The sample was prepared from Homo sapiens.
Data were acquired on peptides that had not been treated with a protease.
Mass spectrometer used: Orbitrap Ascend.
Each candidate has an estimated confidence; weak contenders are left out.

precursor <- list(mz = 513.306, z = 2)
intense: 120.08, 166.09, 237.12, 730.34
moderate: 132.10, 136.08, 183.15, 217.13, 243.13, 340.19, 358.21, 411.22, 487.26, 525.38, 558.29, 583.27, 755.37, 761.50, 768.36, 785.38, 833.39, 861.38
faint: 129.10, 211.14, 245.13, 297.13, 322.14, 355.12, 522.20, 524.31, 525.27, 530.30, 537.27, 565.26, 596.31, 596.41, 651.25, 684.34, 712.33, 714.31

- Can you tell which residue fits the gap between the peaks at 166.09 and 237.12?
  Gap 71.03: alanine (A), residue mass 71.04.

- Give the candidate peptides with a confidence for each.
  TYGLIKLAF, probability 0.99

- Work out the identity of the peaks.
  Imm-F = 120.08, y_1 = 166.09, y_2 = 237.12, y_7 = 761.50, Imm-Y = 136.08, b_3 = 322.14, b_5-18 = 530.30
Probable second peptide in the scan: FPIEAGDMF, charge 2, m/z 513.73; its peaks: b_2 = 245.13, y_2 = 297.13, b_3 = 358.21, b_4 = 487.26, b_5 = 558.29, b_7 = 730.34, b_8 = 861.38